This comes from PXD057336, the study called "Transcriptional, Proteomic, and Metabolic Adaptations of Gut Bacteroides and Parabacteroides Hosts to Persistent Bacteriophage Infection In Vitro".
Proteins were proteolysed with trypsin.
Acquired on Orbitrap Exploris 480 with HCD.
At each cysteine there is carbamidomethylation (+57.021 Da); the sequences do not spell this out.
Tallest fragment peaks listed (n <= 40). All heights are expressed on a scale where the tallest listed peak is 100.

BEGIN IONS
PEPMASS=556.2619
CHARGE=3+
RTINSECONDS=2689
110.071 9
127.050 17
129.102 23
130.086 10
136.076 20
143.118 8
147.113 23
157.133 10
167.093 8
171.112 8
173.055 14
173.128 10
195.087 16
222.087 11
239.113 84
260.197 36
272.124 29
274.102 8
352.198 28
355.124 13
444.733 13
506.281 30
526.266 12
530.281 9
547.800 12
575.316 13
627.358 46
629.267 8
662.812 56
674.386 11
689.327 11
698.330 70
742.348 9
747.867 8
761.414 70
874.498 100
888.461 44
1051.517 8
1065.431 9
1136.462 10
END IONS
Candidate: GDVAGTDYPKACGDLK (probable, 90%)
Modifications: only the fixed ones
Elemental formula: C70H111N19O26S
Share of listed intensity explained: 42%
Bonds covered: 7 of 15
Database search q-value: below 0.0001
Peak labels: 129.10 = y1-H2O | 130.09 = y1-NH3 | 136.08 = immonium Y | 147.11 = y1 | 173.06 = b2 | 260.20 = y2 | 272.12 = b3 | 274.10 = int(GTD) | 444.73 = y8++ | 526.27 = y9++ | 629.27 = int(PKACGD) | 662.81 = y12++ | 689.33 = y13-H2O++ | 698.33 = y13++ | 747.87 = y14++ | 888.46 = y8 | 1051.52 = y9
Likely co-fragmented peptide: THLSVLEASR, charge 2, m/z 556.81; its peaks: 239.11 = b2 | 352.20 = b3 | 575.32 = y5 | 674.39 = y6 | 761.41 = y7 | 874.50 = y8